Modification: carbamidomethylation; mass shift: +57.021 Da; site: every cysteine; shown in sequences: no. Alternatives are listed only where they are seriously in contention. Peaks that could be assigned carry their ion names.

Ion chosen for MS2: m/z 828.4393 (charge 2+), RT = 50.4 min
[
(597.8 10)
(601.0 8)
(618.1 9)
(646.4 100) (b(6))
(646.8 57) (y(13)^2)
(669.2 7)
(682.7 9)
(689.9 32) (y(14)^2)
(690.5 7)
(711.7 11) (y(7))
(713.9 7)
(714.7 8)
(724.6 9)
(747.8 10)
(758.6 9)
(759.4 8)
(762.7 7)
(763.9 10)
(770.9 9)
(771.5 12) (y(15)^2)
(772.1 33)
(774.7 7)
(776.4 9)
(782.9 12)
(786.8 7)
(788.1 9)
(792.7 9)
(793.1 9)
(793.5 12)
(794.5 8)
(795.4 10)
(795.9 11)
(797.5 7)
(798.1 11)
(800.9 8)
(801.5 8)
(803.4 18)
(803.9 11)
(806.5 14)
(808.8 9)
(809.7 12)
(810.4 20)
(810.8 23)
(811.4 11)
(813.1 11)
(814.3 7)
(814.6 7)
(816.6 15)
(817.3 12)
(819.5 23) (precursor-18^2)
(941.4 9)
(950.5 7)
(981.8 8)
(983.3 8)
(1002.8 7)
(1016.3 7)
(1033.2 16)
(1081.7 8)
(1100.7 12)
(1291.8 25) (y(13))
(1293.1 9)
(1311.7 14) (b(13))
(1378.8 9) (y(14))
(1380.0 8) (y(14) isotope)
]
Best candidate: NYSPPSIDAVGPIPTK
Posterior probability: 99%
Modified residues: none | Molecular formula: C75H118N18O24 | Intensity explained: 34% | Backbone bonds with an ion: 6 of 15 | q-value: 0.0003 | Observed mass: 1654.864 Da

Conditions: The biological material was derived from Arabidopsis thaliana. The study searches for proteins interacting with ARGONAUTE 1 (AGO1) in Arabidopsis seedlings grown under copper deficiency or copper sufficiency. Twin-Strep-tagged AGO1 complexes from independent transgenic lines were affinity purified and identified by tandem MS, with a TST-GFP line as a control for nonspecific binding. enzyme=trypsin. Peptides were fragmented with CID and the spectra were recorded on Orbitrap Fusion. Fragments were measured at unit resolution, so match them within 0.5 m/z.